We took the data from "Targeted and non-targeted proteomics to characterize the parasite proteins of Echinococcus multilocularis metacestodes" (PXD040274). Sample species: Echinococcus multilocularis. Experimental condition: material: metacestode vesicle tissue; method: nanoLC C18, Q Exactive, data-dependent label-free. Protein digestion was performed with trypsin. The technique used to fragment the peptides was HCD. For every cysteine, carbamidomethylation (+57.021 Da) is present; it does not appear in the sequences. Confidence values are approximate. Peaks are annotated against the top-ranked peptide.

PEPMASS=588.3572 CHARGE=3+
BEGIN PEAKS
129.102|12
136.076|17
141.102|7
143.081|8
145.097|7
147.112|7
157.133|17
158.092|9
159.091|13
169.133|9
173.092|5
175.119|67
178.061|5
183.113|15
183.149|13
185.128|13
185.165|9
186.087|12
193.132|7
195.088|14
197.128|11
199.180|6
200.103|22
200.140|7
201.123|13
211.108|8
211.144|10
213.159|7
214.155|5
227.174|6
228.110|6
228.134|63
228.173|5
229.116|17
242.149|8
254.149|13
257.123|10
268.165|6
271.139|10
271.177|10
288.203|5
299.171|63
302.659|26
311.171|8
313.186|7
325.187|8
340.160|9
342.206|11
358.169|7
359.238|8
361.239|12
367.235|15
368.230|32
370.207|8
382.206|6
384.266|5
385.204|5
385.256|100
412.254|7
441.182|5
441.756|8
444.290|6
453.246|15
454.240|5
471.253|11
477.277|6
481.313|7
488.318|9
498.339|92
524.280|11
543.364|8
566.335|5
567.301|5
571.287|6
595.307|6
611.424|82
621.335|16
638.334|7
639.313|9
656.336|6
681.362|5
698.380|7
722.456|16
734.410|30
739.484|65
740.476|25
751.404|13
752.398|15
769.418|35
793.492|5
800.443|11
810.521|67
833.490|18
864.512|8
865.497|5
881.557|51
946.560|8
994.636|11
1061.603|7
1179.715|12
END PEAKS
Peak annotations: [(143.081, "internal AA"), (145.097, "internal TA-28"), (157.133, "internal AI-28"), (158.092, "y1-17"), (173.092, "internal TA"), (175.119, "y1"), (183.149, "internal LP-28"), (185.128, "internal AI"), (186.087, "internal NA"), (193.132, "y3^2"), (199.180, "internal IL-28"), (200.103, "internal AQ"), (200.140, "a2"), (211.108, "b2-17"), (211.144, "internal LP"), (214.155, "internal QI-28"), (227.174, "internal IL"), (228.134, "b2"), (242.149, "internal QI"), (257.123, "internal AGGA"), (271.139, "internal AAQ"), (271.177, "a3"), (288.203, "y2"), (299.171, "b3"), (313.186, "internal AQI"), (368.230, "y3-17"), (385.256, "y3"), (412.254, "b4"), (481.313, "y4-17"), (498.339, "y4"), (566.335, "b6-18"), (611.424, "y5"), (681.362, "b8-17"), (698.380, "b8"), (722.456, "y6-17"), (739.484, "y6"), (751.404, "b9-18"), (752.398, "b9-17"), (769.418, "b9"), (793.492, "y7-17"), (810.521, "y7"), (881.557, "y8"), (994.636, "y9"), (1179.715, "y12")]
Possible peptides:
1) LNAITAGGALAAQILPIR 0.99
PTMs: none
Chemical formula: C79H139N23O22
Explained intensity: 64%
Bond coverage: 14 of 17
From protein: GMP synthase (glutamine-hydrolyzing) (EmuJ_001198000, A0A068XUU5)
Location: 528-545
Measured neutral mass: 1762.050 Da
Order taken from the database: L1-N2, T5-A6